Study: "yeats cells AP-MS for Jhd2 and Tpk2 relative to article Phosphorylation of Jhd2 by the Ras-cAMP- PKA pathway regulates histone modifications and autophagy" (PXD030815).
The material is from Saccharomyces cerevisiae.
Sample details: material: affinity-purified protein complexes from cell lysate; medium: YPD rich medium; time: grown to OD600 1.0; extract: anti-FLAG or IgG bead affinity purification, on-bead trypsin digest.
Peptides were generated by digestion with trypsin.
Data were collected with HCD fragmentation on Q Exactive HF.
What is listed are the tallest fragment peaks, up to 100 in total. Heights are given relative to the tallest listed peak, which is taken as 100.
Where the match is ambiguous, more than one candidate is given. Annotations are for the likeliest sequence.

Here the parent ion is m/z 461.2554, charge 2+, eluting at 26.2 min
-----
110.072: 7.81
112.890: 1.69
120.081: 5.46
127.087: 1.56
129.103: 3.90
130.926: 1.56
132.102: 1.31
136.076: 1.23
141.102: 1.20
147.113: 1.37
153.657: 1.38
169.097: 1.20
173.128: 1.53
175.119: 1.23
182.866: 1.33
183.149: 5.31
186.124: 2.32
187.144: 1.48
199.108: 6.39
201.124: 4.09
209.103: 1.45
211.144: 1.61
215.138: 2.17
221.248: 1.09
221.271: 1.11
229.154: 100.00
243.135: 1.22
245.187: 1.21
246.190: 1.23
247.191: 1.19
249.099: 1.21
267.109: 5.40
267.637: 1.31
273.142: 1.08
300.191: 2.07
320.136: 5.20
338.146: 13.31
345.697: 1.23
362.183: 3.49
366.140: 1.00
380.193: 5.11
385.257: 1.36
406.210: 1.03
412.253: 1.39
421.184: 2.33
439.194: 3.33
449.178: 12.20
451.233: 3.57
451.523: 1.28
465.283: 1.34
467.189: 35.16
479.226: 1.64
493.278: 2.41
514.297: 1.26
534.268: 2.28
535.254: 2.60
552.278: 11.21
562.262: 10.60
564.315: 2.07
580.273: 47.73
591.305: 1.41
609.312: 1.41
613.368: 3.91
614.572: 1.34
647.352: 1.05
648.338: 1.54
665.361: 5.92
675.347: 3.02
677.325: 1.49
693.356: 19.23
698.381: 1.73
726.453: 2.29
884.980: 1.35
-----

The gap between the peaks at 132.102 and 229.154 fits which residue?
The step is 97.052; proline (P) has residue mass 97.053 and matches it.

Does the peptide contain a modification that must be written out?
No, there is none to report.

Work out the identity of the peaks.
- imm H, 110.072
- y1, 132.102
- internal AH, 209.103
- y2-H2O, 211.144
- internal EL-CO, 215.138
- y2, 229.154
- internal EL, 243.135
- internal HE-H2O, 249.099
- internal HE, 267.109
- b3-H2O, 320.136
- b3, 338.146
- internal HEL-H2O, 362.183
- internal HEL, 380.193
- a4, 439.194
- b4-H2O, 449.178
- internal AHEL, 451.233
- b4, 467.189
- internal HELI, 493.278
- a5, 552.278
- b5-H2O, 562.262
- b5, 580.273
- a6, 665.361
- b6-H2O, 675.347
- b6, 693.356

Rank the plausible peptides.
EAHELIPL
Reliability: 0.95
Alternatives: EHAELIPL - 0.05

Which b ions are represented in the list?
b3, b4, b5 and b6.